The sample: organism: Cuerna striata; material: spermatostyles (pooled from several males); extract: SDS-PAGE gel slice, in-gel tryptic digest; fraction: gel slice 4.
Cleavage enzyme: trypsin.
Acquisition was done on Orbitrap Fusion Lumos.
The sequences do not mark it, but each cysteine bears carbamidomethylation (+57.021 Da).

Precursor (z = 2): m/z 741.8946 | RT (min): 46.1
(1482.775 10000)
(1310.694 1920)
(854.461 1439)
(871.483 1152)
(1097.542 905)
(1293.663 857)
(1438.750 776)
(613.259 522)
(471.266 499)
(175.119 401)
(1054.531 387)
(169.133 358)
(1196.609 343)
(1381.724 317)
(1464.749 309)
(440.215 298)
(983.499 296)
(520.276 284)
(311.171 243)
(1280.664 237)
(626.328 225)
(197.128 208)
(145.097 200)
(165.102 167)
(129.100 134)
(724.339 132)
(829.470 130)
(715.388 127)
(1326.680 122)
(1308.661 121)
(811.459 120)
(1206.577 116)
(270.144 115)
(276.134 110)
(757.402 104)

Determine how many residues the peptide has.
A total of 13 residues.

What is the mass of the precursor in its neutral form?
Mass (neutral) 1481.775 Da, computed as (m/z − 1.00728) × 2.

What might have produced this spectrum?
{"TAPVNEPFRPQAR": 0.99}

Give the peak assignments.
145.097 a2
175.119 y1
270.144 b3
311.171 internal-PVN
440.215 internal-PVNE
471.266 y4
757.402 y6-NH3
854.461 y7-NH3
871.483 y7
983.499 y8-NH3
1097.542 y9-NH3
1196.609 y10-NH3
1280.664 a12
1293.663 y11-NH3
1308.661 b12
1310.694 y11
1381.724 y12
1482.775 prec

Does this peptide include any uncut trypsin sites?
It has none.